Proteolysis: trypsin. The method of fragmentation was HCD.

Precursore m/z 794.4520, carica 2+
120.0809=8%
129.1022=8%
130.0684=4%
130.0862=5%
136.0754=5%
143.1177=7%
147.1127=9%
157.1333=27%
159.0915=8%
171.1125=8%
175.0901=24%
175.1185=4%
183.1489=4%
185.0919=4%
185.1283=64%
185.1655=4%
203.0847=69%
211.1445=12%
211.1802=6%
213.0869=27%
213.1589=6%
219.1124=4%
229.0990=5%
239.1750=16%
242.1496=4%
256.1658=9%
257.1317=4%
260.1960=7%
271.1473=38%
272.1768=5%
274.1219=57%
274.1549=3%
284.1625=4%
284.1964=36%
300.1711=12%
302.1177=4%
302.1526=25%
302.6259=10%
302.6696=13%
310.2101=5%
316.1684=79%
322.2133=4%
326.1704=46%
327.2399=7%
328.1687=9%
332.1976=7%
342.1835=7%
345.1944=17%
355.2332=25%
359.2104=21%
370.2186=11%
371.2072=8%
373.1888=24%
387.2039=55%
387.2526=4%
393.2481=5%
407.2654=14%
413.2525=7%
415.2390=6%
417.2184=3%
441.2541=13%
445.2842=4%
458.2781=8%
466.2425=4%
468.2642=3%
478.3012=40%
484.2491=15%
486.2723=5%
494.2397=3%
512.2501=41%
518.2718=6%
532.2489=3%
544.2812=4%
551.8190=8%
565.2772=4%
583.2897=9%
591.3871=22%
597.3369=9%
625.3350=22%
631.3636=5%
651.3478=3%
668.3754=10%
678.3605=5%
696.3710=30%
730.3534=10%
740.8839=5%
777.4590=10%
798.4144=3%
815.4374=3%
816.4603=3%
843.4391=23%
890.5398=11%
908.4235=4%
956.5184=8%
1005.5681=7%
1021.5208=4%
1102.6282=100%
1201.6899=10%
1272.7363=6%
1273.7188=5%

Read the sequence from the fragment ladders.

For the precursor at m/z 794.4520 in charge state 2+, the neutral mass is 1586.889 Da.

Reading the y ions from the C-terminus, with water plus a proton (19.018) as the start:
y1 147.1127: +128.0949 = K
y2 260.1960: +113.0833 = L/I
y3 407.2654: +147.0694 = F
y4 478.3012: +71.0358 = A
y5 591.3871: +113.0859 = L/I
y6 777.4590: +186.0719 = W
y7 890.5398: +113.0808 = L/I
y8 1005.5681: +115.0283 = D
y9 1102.6282: +97.0601 = P
y10 1201.6899: +99.0617 = V
y11 1272.7363: +71.0464 = A
The whole peptide (MH+) lies 315.16 above the last y ion, matching unidentified residues

Reading the b ions from the N-terminus, with a proton (1.007) as the start:
b2 185.1283: +184.1210 = a gap, perhaps A + L/I
b3 316.1684: +131.0401 = M
b4 387.2039: +71.0355 = A
b5 486.2723: +99.0684 = V

So far the sequence reads <gap 184.1210>MAVPDLWLAFLK, with masses in place of the unread parts. Each L may be isoleucine.

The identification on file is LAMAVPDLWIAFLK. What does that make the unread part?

- LA: calculated 184.121, observed 184.1210
Total: 1586.889 Da calculated, 1586.889 Da from the precursor.

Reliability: secure, 99%
Peak assignments:
m/z 147.11: y1
m/z 260.20: y2
m/z 407.27: y3
m/z 478.30: y4
m/z 591.39: y5
m/z 777.46: y6
m/z 890.54: y7
m/z 1005.57: y8
m/z 1102.63: y9
m/z 551.82: y9^2
m/z 1201.69: y10
m/z 1272.74: y11
m/z 185.13: b2
m/z 316.17: b3
m/z 387.20: b4
m/z 486.27: b5
m/z 129.10: y1-H2O
m/z 130.09: y1-NH3
m/z 468.26: b5-H2O
m/z 157.13: a2
m/z 359.21: a4
m/z 458.28: a5
m/z 274.12: AMA internal
m/z 302.15: MAV internal
m/z 326.17: PDL internal
m/z 332.20: IAF internal
m/z 371.21: WIA internal
m/z 373.19: AMAV internal
m/z 413.25: LWI internal
m/z 512.25: PDLW internal
m/z 518.27: WIAF internal
m/z 625.34: PDLWI internal
m/z 696.37: PDLWIA internal
m/z 120.08: imm. F
m/z 159.09: imm. W